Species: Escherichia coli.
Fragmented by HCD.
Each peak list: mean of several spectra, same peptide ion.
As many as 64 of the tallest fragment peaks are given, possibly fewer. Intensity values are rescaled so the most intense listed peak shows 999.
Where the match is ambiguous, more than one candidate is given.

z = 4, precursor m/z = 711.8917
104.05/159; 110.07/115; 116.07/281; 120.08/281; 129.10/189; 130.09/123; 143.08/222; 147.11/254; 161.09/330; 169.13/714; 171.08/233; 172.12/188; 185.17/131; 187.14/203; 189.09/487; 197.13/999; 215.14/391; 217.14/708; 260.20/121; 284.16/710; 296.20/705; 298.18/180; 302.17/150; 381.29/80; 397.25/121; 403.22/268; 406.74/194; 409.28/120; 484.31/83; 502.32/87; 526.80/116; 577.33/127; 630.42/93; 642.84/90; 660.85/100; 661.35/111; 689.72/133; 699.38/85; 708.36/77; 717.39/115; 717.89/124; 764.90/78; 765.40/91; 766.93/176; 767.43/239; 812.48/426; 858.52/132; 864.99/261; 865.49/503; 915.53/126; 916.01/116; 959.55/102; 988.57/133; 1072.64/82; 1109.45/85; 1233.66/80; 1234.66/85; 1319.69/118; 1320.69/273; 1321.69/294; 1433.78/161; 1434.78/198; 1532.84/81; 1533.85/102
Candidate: MIMLFTNSHTIRDVILFPAMRPLK
Certainty: 0.60
Fragment annotation: 104.05 [immonium M], 110.07 [immonium H], 120.08 [immonium F], 129.10 [y1-H2O], 130.09 [y1-NH3], 147.11 [y1], 217.14 [a2], 260.20 [y2], 406.74 [y7²⁺], 812.48 [y7], 959.55 [y8], 988.57 [y17-H2O²⁺], 1072.64 [y9]